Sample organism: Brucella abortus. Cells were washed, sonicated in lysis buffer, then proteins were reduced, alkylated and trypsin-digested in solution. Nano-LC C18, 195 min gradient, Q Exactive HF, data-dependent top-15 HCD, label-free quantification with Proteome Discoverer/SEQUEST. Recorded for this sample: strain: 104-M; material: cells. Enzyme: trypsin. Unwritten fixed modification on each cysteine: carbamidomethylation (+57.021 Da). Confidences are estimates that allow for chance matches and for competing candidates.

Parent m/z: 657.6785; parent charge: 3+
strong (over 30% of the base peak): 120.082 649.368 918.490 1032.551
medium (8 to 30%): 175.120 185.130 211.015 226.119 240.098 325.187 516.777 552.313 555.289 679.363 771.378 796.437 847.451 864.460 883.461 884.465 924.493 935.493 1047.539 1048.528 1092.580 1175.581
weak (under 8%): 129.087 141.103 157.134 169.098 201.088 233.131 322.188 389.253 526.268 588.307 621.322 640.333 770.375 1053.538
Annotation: immonium F = 120.08, int PA-CO = 141.10, a(2) = 157.13, int PA = 169.10, y(1) = 175.12, b(2) = 185.13, int AE = 201.09, b(3) = 322.19, y(5)++ = 325.19, y(3) = 389.25, int PM(ox)LPA = 526.27, y(4) = 552.31, b(11)++ = 588.31, y(5) = 649.37, b(6) = 679.36, y(6) = 796.44, b(8) = 847.45, b(9) = 918.49, y(7) = 924.49, b(10) = 1047.54, y(8) = 1053.54, b(11) = 1175.58
Best candidate: AIHPM(ox)LPAAEQFPYTIR [secure]
Chemical formula: C91H139N23O24S; Calculated monoisotopic mass: 1970.0084 Da; Error: +2.7 ppm; Explained intensity: 65%; Species: Brucella abortus; Measured neutral mass: 1970.014 Da; Order taken from the database: A1-I2, P4-L6, P7-A8, T15-I16